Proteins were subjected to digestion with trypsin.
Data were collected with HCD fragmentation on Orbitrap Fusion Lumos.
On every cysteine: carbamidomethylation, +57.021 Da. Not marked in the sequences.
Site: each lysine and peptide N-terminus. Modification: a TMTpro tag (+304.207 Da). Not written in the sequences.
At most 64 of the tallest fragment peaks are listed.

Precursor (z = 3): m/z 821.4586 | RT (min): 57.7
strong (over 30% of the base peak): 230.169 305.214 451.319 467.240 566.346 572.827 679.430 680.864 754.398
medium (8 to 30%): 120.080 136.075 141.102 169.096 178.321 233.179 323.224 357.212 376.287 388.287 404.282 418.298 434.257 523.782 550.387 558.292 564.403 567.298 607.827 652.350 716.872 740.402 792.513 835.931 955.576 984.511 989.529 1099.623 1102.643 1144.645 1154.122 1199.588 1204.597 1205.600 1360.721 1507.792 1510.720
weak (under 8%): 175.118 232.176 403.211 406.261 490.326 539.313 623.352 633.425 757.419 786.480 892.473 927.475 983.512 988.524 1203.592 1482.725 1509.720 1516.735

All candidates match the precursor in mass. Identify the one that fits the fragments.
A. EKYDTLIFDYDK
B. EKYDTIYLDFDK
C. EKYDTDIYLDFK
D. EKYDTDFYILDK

D.

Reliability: 99%
Peak labels: 120.08 (immonium F), 136.08 (immonium Y), 305.21 (intact tag), 406.26 (a1+), 434.26 (b1+), 451.32 (y1+), 566.35 (y2+), 572.83 (b4++), 623.35 (b5++), 679.43 (y3+), 680.86 (b6++), 754.40 (b7++), 792.51 (y4+), 835.93 (b8++), 892.47 (b9++), 955.58 (y5+), 1102.64 (y6+), 1144.65 (b4+), 1360.72 (b6+), 1507.79 (b7+)